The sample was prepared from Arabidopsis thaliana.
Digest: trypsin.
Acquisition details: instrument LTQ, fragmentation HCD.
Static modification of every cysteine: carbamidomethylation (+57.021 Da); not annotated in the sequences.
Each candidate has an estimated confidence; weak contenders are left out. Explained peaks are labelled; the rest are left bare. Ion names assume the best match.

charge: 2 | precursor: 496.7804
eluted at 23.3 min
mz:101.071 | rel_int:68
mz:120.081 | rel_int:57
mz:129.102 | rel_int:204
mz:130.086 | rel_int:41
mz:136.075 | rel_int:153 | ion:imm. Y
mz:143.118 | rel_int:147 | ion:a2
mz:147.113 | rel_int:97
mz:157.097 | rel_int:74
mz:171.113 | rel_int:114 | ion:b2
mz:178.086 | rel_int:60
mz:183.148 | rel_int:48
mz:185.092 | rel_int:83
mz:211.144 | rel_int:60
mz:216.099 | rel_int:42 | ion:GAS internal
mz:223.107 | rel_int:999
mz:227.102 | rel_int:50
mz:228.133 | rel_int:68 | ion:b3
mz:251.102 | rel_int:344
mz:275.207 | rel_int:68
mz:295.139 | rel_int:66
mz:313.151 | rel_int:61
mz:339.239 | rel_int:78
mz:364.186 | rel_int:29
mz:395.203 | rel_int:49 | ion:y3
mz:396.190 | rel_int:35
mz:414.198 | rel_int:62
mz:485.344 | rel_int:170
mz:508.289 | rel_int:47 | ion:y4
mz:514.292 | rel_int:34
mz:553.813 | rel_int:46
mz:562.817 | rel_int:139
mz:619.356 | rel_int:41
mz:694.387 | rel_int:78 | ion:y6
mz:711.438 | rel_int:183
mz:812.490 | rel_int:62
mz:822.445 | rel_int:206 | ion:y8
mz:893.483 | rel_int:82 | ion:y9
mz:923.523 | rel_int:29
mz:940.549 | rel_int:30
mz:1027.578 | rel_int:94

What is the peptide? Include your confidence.
VAGASVLGYR - 0.99

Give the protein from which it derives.
Outer envelope pore protein 16-3, chloroplastic/mitochondrial (OEP163, O48528), residues 101 to 110.